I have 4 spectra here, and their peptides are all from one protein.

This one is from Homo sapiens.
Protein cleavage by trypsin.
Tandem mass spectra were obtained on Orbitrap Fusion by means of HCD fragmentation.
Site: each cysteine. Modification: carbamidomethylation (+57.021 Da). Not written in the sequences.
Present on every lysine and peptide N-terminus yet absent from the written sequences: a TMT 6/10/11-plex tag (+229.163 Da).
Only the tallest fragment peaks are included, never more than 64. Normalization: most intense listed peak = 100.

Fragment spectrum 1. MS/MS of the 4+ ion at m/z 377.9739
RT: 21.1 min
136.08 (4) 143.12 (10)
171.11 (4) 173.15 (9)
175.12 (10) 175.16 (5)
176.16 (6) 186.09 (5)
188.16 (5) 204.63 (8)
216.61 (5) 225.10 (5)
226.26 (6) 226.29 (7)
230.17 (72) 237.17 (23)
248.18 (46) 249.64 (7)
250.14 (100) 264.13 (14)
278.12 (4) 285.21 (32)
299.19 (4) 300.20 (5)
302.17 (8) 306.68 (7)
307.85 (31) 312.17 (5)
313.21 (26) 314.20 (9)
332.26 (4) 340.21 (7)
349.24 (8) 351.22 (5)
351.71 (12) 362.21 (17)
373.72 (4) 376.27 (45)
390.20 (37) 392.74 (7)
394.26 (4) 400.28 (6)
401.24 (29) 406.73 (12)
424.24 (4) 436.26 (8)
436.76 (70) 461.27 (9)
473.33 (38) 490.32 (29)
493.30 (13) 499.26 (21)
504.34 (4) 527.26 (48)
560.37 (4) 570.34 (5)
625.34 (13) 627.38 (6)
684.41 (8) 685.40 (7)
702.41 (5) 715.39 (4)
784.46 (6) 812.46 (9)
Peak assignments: tag ion at 230.17, y1 at 376.27, y2 at 473.33, b2 at 490.32, y2++ at 237.17, b5++ at 406.73, b5 at 812.46, b3++ at 314.20, a1 at 349.24, b4 at 684.41, y4-H2O++ at 340.21, b3 at 627.38, y3 at 560.37, precursor-NH3++++ at 373.72
Proposed sequence: FIHGQHSPK
Estimated confidence: 0.99

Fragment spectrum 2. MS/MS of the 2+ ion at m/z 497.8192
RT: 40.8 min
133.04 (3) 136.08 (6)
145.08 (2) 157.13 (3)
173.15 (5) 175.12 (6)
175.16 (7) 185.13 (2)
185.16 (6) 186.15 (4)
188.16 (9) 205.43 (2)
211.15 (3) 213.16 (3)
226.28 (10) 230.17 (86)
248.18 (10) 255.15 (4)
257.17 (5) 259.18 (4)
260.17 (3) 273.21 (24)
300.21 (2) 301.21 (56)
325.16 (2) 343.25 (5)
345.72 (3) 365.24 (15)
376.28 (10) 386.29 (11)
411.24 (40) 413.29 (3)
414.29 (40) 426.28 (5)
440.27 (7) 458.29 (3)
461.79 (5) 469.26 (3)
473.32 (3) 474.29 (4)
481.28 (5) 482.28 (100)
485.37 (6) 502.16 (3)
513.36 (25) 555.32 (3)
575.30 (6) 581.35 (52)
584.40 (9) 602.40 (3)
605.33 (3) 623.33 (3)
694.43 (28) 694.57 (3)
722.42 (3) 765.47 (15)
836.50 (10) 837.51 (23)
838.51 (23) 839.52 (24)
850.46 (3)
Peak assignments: y4 at 482.28, tag ion at 230.17, b1 at 301.21, y5 at 581.35, y3 at 411.24, b2 at 414.29, y6 at 694.43, b3 at 513.36, a1 at 273.21, a2 at 386.29, b4 at 584.40, y1 at 175.12, a3 at 485.37
Proposed sequence: ALVAHVR
Estimated confidence: 0.85

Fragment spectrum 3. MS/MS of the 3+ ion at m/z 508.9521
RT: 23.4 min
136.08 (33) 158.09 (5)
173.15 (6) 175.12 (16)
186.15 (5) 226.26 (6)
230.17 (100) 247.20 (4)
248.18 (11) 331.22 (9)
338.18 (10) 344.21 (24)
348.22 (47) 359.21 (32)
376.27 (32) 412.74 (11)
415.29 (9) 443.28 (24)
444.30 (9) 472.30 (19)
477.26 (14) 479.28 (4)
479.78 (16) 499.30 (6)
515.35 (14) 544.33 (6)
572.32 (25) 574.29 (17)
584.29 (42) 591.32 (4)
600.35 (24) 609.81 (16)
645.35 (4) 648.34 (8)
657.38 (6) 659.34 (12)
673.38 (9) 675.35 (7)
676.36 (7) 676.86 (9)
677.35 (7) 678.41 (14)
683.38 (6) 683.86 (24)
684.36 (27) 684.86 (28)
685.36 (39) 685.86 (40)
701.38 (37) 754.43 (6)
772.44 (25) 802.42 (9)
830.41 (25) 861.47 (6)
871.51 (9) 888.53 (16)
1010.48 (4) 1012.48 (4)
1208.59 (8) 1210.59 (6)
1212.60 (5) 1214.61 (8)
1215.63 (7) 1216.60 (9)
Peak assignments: tag ion at 230.17, y3++ at 348.22, Y immonium at 136.08, y1 at 376.27, b5 at 830.41, b3 at 572.32, b2 at 443.28, b1 at 344.21, y3-NH3 at 678.41, y5++ at 477.26, y2-NH3 at 515.35, y4++ at 412.74, a2 at 415.29, a3 at 544.33, y7++ at 591.32
Proposed sequence: NVEEEYRK
Estimated confidence: 0.99

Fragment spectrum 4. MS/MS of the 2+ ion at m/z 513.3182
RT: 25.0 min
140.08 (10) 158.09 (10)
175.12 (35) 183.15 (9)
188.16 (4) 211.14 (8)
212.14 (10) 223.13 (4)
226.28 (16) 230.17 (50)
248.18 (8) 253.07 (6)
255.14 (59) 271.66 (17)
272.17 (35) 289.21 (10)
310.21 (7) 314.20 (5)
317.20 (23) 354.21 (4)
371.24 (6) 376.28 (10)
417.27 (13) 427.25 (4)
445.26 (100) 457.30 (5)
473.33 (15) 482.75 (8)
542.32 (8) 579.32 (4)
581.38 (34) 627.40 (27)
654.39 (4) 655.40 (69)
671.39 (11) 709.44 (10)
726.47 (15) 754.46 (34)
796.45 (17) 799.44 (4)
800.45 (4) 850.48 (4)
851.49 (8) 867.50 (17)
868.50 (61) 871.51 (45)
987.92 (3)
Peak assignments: b2 at 445.26, b4 at 655.40, y2-NH3 at 255.14, tag ion at 230.17, y2 at 272.17, y1 at 175.12, b5 at 754.46, y5 at 581.38, a4 at 627.40, b1 at 317.20, a5 at 726.47, a2 at 417.27, y1-NH3 at 158.09, y6 at 709.44, a1 at 289.21, int. PL-CO at 183.15, int. PL at 211.14, b3 at 542.32, int. PLV at 310.21, y3 at 371.24, b2-H2O at 427.25, y3-NH3 at 354.21
Proposed sequence: SQPLVPR
Estimated confidence: 0.99

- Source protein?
  Mediator of RNA polymerase II transcription subunit 23 (MED23, Q9ULK4).

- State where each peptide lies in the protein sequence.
  FIHGQHSPK (66-74), NVEEEYRK (759-766), ALVAHVR (818-824), SQPLVPR (1133-1139).

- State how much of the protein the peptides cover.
  They cover 2% of the protein, 31 of its 1368 residues.